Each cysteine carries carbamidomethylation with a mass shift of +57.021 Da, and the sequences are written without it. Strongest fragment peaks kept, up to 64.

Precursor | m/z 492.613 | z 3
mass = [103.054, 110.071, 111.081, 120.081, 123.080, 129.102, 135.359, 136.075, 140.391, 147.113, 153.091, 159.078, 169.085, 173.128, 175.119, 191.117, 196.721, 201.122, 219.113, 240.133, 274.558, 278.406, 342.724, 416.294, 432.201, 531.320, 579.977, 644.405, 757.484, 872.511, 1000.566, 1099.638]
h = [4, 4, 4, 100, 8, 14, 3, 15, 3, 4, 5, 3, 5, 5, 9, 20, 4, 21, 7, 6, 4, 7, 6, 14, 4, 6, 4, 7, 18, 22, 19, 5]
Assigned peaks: 175.119 -> y1 | 416.294 -> y3 | 531.320 -> y4 | 644.405 -> y5 | 757.484 -> y6 | 872.511 -> y7 | 1000.566 -> y8 | 1099.638 -> y9 | 219.113 -> b2 | 191.117 -> a2 | 173.128 -> internal TV-28 | 201.122 -> internal TV | 120.081 -> imm. F
Candidate: FAGTVQDLLDKLR
Confidence in the match: very high, 99%
Modified residues: none
Formula: C66H110N18O20
Backbone bonds with an ion: 9 of 12
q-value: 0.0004
Source protein: Beta-galactosidase (MEDL_59306, A0A8S3UM38)
Position in protein: 440-452
Neutral mass: 1474.817 Da
Residues the ladder does not order: F1-A2, G3-T4, K11-L12

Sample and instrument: The sample was sourced from Mytilus edulis. Sample conditions: material: digestive gland mitochondria; extract: phosphoprotein enrichment; treatment: hypoxia-reoxygenation (10 min anoxia, 15 min reoxygenation). Digested with trypsin. What were the spectra measured on? Q Exactive.